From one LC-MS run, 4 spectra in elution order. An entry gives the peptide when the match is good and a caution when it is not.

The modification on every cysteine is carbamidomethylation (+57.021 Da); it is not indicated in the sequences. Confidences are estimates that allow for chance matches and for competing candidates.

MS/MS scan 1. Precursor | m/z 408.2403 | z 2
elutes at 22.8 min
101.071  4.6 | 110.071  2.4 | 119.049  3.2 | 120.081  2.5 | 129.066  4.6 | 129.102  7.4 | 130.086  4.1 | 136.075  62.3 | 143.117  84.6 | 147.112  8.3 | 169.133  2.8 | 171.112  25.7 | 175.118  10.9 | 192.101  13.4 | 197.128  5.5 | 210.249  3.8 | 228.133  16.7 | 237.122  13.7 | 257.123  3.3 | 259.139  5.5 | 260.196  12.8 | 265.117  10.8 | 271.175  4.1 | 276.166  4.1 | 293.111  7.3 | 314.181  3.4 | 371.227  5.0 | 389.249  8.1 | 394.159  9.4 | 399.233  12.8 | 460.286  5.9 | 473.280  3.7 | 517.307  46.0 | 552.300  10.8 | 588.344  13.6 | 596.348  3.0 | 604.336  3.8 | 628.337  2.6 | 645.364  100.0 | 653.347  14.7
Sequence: QVAQITR
How sure: 85%
Chemical formula: C34H62N12O11 | Neutral mass: 814.466 Da
Peak assignments: {"a1": 101.07, "y1": 175.12, "b2": 228.13, "y2-NH3": 259.14, "a3": 271.18, "y2": 276.17, "y3": 389.25, "precursor-H2O^2+": 399.23, "y4": 517.31, "y5": 588.34}

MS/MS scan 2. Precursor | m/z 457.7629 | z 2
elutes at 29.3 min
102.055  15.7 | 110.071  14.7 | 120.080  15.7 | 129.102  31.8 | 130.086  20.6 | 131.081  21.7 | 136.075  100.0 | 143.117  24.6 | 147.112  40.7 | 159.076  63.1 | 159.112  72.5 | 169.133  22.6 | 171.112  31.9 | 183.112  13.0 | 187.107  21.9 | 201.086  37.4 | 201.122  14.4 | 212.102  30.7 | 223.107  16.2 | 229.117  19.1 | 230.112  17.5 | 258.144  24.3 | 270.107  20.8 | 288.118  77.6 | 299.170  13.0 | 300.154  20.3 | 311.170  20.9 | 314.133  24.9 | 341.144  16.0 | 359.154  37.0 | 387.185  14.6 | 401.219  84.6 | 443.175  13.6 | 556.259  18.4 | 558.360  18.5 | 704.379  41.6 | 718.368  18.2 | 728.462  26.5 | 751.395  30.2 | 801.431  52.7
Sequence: IPTDELVK
How sure: 85%
Chemical formula: C41H71N9O14 | Neutral mass: 913.511 Da
Peak assignments: {"immonium E": 102.06, "y1-H2O": 129.10, "y1-NH3": 130.09, "y1": 147.11, "internal PTD": 314.13, "y7^2+": 401.22, "internal PTDE": 443.18, "b5": 556.26, "y6": 704.38, "y7": 801.43}

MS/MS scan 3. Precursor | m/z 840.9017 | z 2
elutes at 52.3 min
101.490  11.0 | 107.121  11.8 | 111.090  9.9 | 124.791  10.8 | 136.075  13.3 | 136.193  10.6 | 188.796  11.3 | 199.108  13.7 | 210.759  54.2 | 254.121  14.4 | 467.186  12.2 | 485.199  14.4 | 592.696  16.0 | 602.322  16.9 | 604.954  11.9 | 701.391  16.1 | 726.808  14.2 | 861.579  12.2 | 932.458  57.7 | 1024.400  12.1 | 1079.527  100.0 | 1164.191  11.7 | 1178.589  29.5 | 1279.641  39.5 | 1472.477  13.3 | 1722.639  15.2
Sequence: GDGTATVFCAVVAQER
How sure: 90%
Chemical formula: C70H113N21O25S | Neutral mass: 1679.789 Da
Peak assignments: {"b6-H2O": 485.20, "y5": 602.32, "y6": 701.39, "y8": 932.46, "y9": 1079.53, "y10": 1178.59, "y11": 1279.64}

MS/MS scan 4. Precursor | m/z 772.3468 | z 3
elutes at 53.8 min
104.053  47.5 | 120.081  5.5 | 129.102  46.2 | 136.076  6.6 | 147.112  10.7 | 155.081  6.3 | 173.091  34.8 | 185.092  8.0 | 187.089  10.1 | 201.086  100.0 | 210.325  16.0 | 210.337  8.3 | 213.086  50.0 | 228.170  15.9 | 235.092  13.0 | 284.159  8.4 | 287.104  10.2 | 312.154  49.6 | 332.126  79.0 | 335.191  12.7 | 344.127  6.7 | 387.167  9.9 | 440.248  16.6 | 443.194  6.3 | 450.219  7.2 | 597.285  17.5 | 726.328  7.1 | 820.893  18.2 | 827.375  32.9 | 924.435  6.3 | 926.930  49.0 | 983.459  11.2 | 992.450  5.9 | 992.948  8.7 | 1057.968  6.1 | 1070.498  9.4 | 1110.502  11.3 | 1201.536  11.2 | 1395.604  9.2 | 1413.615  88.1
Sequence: unknown
Neutral mass: 2314.019 Da

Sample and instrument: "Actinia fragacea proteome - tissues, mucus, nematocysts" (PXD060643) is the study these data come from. The biological material was derived from Actinia fragacea. Recorded for this sample: extract: SDT buffer protein extract, trypsin digest. Peptides were produced with trypsin as the protease. Which instrument? Q Exactive HF.